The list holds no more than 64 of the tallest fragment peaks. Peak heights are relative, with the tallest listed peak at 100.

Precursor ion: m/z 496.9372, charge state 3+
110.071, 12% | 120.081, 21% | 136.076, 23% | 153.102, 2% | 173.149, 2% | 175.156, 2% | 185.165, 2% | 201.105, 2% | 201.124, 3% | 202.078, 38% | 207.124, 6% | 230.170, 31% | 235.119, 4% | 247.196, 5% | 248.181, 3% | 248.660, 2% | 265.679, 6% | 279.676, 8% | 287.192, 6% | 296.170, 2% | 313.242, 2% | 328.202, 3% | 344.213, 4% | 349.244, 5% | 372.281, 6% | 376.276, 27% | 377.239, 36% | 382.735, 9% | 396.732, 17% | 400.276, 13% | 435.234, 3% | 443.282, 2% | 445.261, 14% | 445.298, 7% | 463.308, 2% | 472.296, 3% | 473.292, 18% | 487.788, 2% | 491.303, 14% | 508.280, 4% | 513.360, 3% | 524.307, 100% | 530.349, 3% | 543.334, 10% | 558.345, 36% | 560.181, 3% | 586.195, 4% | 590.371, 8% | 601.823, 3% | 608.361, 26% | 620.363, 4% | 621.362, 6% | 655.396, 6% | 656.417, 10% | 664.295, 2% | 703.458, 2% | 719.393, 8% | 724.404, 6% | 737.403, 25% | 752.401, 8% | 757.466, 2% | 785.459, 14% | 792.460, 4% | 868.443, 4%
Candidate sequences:
#1 (tmt)-FFPMEYS(-h2o)K(tmt) (medium, 80%)
Matched peaks: y1 = 376.276, y2 = 445.298, y3 = 608.361, y4 = 737.403, y5 = 868.443, b1 = 377.239, b2 = 524.307, b3 = 621.362, b4 = 752.401, y3-NH3++ = 296.170, y4-H2O = 719.393, a1 = 349.244, a4 = 724.404, imm. F = 120.081, imm. Y = 136.076, whole tag = 230.170

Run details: In terms of species, the sample is from Chryseobacterium sp. P567. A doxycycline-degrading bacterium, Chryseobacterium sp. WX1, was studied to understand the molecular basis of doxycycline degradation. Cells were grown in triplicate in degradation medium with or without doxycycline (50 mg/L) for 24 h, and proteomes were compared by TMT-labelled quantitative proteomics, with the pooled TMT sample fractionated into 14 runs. Peptides were generated by digestion with trypsin. Fragmentation by HCD; spectra measured on Orbitrap Exploris 480.